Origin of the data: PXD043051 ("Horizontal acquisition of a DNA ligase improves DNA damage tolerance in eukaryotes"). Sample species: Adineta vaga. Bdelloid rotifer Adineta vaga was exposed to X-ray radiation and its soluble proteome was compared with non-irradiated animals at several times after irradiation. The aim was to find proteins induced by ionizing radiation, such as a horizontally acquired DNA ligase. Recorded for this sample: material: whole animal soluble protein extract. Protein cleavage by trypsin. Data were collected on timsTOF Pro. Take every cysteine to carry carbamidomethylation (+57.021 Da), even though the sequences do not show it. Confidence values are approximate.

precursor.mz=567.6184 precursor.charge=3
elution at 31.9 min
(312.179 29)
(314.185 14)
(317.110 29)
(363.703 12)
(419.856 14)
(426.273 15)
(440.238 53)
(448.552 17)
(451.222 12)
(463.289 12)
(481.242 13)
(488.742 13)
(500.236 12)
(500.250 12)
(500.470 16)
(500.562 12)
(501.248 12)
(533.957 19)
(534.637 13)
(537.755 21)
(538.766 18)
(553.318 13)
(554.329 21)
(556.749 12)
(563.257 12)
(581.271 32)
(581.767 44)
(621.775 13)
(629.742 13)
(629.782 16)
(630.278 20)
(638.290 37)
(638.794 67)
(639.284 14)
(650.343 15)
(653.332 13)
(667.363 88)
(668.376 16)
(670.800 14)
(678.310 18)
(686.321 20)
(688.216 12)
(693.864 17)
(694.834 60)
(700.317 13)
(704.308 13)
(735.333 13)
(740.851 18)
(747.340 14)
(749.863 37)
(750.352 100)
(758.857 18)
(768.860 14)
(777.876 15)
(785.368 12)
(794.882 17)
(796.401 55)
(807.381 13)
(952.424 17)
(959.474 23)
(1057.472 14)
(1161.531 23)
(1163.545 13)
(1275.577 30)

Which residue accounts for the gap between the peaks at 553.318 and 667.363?
The two peaks differ by 114.045; this matches asparagine (N), residue mass 114.043.

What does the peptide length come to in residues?
The peptide has 14 residues.

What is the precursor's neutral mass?
1699.833 Da, from (m/z − 1.00728) × 3.

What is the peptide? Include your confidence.
IAQINSDYENLQHR
Probability: 99%
Alternatives: none found

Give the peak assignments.
  312.179 y2 +HR
  440.238 y3 +Q
  553.318 y4 +L
  667.363 y5 +N
  796.401 y6 +E
  959.474 y7 +Y
  537.755 y8 2+ +D
  1161.531 y9 +S
  581.271 y9 2+
  1275.577 y10 +N
  638.290 y10 2+
  694.834 y11 2+ +I
  758.857 y12 2+ +Q
  426.273 b4
  650.343 y5-NH3
  1057.472 y8-NH3
  629.782 y10-NH3 2+
  686.321 y11-NH3 2+
  749.863 y12-H2O 2+
  750.352 y12-NH3 2+
  785.368 y13-H2O 2+
  317.110 internal NSD
  630.278 y10-NH3 2+ M+1

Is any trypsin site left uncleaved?
None.

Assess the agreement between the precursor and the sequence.
The error is +3.3 ppm, given a calculated m/z of 567.6165.